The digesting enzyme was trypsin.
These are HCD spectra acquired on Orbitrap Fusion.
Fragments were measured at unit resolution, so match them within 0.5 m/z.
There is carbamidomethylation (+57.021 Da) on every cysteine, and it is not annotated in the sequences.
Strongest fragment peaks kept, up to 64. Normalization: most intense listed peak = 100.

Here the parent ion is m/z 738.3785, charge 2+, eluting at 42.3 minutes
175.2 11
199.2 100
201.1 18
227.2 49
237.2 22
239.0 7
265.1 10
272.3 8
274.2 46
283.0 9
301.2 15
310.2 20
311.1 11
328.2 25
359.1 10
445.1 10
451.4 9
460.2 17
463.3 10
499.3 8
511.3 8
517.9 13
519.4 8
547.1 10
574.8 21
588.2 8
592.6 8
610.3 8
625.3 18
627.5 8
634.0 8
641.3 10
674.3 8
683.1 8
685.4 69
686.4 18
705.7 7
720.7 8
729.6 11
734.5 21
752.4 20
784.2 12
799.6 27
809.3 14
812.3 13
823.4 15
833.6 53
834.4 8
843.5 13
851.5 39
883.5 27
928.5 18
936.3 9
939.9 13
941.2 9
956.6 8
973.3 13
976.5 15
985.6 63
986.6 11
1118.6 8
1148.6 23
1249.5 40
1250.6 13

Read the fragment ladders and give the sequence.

A neutral mass of 1474.742 Da follows from the precursor at m/z 738.3785 with charge 2+.

y series | from C-terminus | start H2O + H+ (19.018):
y1 175.2: +156.2 = R
y2 274.2: +99.0 = V
y(n) 460.2: +186.0 = tentatively W, or A + D, or E + G, or S + V, order unknown
y(n) 588.2: +128.0 = K/Q
y(n) 685.4: +97.2 = P
y(n) 799.6: +114.2 = N
y(n) 928.5: +128.9 = E
y(n) 985.6: +57.1 = G
y(n) 1148.6: +163.0 = Y
y(n) 1249.5: +100.9 = T
The gap from the last y ion to the whole peptide (MH+) is 226.2, which corresponds to tentatively E + P, or L/I + L/I, order unknown

With a proton (1.007) as the starting point, the b ladder from the N-terminus reads:
b2 227.2: +226.2 = tentatively E + P, or L/I + L/I, order unknown
b3 328.2: +101.0 = T

These steps get as far as [gap 226.2]TYGENP(K/Q)[gap 186.0]VR, leaving the gaps open.

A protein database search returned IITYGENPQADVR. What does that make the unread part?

II accounts for the 226.2 gap (calc. 226.168).
AD accounts for the 186.0 gap (calc. 186.064).
Whole peptide: calculated 1474.742 Da, measured 1474.742.

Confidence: high, 99%
Peak annotations: 175.2 [y1]; 274.2 [y2]; 460.2 [y4]; 588.2 [y5]; 685.4 [y6]; 799.6 [y7]; 928.5 [y8]; 985.6 [y9]; 1148.6 [y10]; 574.8 [y10²⁺]; 1249.5 [y11]; 625.3 [y11²⁺]; 227.2 [b2]; 328.2 [b3]; 310.2 [b3-H2O]; 199.2 [a2]; 463.3 [a4]; 729.6 [parent-H2O²⁺]; 686.4 [y6 iso1]; 986.6 [y9 iso1]; 1250.6 [y11 iso1]